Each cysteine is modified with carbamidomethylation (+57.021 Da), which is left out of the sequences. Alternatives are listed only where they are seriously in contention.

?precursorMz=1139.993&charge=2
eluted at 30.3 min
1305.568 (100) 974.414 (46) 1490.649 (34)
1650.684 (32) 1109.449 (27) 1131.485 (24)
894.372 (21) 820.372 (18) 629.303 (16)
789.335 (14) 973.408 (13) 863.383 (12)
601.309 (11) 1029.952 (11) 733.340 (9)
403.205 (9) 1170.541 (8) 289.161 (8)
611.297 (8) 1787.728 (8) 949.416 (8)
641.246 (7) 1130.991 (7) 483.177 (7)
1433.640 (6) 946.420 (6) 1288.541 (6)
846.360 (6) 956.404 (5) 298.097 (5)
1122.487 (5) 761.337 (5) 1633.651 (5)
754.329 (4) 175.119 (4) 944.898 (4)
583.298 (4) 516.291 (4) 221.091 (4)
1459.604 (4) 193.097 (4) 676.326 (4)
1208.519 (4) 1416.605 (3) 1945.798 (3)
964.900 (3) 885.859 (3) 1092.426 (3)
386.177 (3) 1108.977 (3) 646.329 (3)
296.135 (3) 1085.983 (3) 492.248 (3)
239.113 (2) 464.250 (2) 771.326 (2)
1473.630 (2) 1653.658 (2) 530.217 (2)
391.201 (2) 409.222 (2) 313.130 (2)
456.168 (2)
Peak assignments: y1 at 175.119; a2 at 193.097; b2 at 221.091; internal TH at 239.113; y3 at 289.161; internal GTH at 296.135; internal HC at 298.097; y4-NH3 at 386.177; b4 at 391.201; y4 at 403.205; internal IGTH at 409.222; internal GTHC at 456.168; a5 at 464.250; internal HCGQ at 483.177; b5 at 492.248; y5 at 516.291; a6 at 601.309; b6-H2O at 611.297; b6 at 629.303; y6 at 676.326; y7 at 733.340; a7 at 761.337; b7-H2O at 771.326; b7 at 789.335; y8 at 820.372; b8 at 846.360; y16-NH3 2+ at 885.859; y16 2+ at 894.372; y17 2+ at 944.898; a9 at 946.420; y9 at 949.416; b9-H2O at 956.404; y18-NH3 2+ at 964.900; y18 2+ at 973.408; b9 at 974.414; y19 2+ at 1029.952; y10-NH3 at 1092.426; y10 at 1109.449; precursor-H2O 2+ at 1130.991; precursor-NH3 2+ at 1131.485; b11 at 1170.541; y11 at 1208.519; y12-NH3 at 1288.541; y12 at 1305.568; y13-NH3 at 1416.605; y13 at 1433.640; b13 at 1459.604; y14-NH3 at 1473.630; y14 at 1490.649; y15-NH3 at 1633.651; y15 at 1650.684; y16 at 1787.728; y18 at 1945.798
Call: GYIGTHCGQPVCESGCLNGGR
Confidence: high, 99%
Molecular formula: C91H143N31O32S3
Calculated mass: 2277.9678 Da
Neutral mass: 2277.971 Da
Order not shown by the fragments: G1-Y2

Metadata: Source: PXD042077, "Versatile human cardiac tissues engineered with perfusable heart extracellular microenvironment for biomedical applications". Sample species: Sus scrofa domesticus. Recorded for this sample: material: decellularized heart extracellular matrix hydrogel. Proteins were proteolysed with trypsin. Acquisition: HCD on Q Exactive HF.